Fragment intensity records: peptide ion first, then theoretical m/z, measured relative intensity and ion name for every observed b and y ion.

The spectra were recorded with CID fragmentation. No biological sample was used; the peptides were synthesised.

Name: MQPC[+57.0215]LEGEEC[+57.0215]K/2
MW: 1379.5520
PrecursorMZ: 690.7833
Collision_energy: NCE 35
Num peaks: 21
260.106 16 b2
307.143 1 y2
357.159 1 b3
376.150 1 y6++
436.186 1 y3
517.190 1 b4
561.234 68 y9++
565.229 1 y4
622.250 4 y5
625.263 2 y10++
630.274 2 b5
751.293 3 y6
759.316 3 b6
816.338 1 b7
864.377 1 y7
945.380 1 b8
1024.407 1 y8
1074.423 1 b9
1121.460 100 y9
1234.454 1 b10
1249.519 1 y10

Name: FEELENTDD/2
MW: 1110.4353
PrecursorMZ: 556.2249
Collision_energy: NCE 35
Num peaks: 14
249.072 9 y2
277.118 25 b2
350.119 6 y3
406.161 18 b3
464.162 54 y4
519.245 31 b4
593.205 17 y5
648.288 100 b5
706.289 11 y6
762.330 11 b6
835.332 6 y7
863.378 3 b7
964.374 1 y8
978.405 13 b8

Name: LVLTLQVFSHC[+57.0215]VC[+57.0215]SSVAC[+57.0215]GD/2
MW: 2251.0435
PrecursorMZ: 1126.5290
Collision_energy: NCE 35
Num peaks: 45
326.244 1 b3
351.097 11 y3
422.134 27 y4
427.292 3 b4
521.202 12 y5
540.376 4 b5
569.835 1 b10++
608.234 20 y6
626.231 5 y11++
668.434 4 b6
669.747 2 y12++
695.266 35 y7
699.384 2 b12++
743.281 3 y13++
767.503 10 b7
779.399 10 b13++
792.816 2 y14++
822.915 12 b14++
855.297 58 y8
866.431 4 b15++
914.571 8 b8
915.966 4 b16++
951.484 32 b17++
954.366 13 y9
963.911 4 y17++
1001.603 5 b9
1020.453 11 y18++
1031.500 34 b18++
1069.987 3 y19++
1114.396 11 y10
1138.662 6 b10
1251.455 13 y11
1298.693 14 b11
1338.487 16 y12
1397.761 100 b12
1485.556 22 y13
1557.792 62 b13
1584.624 11 y14
1644.824 45 b14
1712.682 6 y15
1731.856 17 b15
1825.767 1 y16
1830.924 75 b16
1901.961 43 b17
1926.814 1 y17

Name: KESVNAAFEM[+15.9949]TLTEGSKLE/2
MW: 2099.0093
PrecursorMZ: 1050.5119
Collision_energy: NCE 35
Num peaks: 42
345.177 1 b3
389.239 6 y3
444.245 3 b4
476.271 2 y4
489.261 3 y9++
533.293 13 y5
558.288 3 b5
562.258 1 b10++
562.779 1 y10++
627.300 3 y11++
629.325 10 b6
662.336 11 y6
669.324 2 b12++
700.362 14 b7
736.353 3 y13++
763.383 23 y7
784.369 6 b14++
847.431 21 b8
856.396 5 b16++
876.467 9 y8
878.427 4 y16++
920.443 13 b17++
976.985 100 b18++
977.515 56 y9
986.464 20 y18++
1123.509 8 b10
1124.550 14 y10
1224.557 4 b11
1253.593 17 y11
1337.641 21 b12
1400.661 24 y12
1438.688 10 b13
1471.698 18 y13
1542.736 11 y14
1567.731 18 b14
1624.752 5 b15
1656.779 11 y15
1711.784 6 b16
1755.847 2 y16
1839.879 1 b17
1842.879 5 y17
1971.922 2 y18

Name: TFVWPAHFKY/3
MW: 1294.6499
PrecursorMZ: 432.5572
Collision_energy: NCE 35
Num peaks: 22
182.081 9 y1
229.126 1 y3++
249.123 28 b2
297.655 1 y4++
310.176 1 y2
333.174 1 y5++
348.192 4 b3
381.700 3 y6++
420.214 1 b7++
457.245 1 y3
474.740 29 y7++
524.274 100 y8++
534.271 1 b4
557.795 3 b9++
594.303 1 y4
597.808 9 y9++
631.324 1 b5
665.341 1 y5
702.361 1 b6
762.393 15 y6
948.473 1 y7
986.488 1 b8

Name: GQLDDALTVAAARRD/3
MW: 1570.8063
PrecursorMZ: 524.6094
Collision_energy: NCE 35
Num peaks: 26
186.087 12 b2
259.146 1 y4++
290.146 1 y2
294.664 1 y5++
299.171 6 b3
330.183 1 y6++
379.717 1 y7++
414.198 1 b4
430.241 2 y8++
446.247 1 y3
486.783 6 y9++
517.284 1 y4
522.301 1 y10++
529.225 1 b5
579.815 10 y11++
588.321 1 y5
600.262 1 b6
637.328 50 y12++
659.358 1 y6
693.870 100 y13++
713.346 1 b7
758.427 1 y7
814.394 1 b8
859.474 1 y8
913.463 1 b9
984.500 1 b10

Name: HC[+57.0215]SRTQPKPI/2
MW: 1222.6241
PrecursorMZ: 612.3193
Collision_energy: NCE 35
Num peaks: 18
229.155 32 y2
298.097 7 b2
357.250 14 y3
385.129 1 b3
385.672 2 b6++
434.198 4 b7++
454.302 8 y4
498.246 100 b8++
543.790 9 y9++
546.772 6 b9++
582.361 4 y5
642.278 2 b5
683.409 2 y6
770.336 23 b6
867.389 1 b7
926.542 7 y8
995.484 44 b8
1086.572 2 y9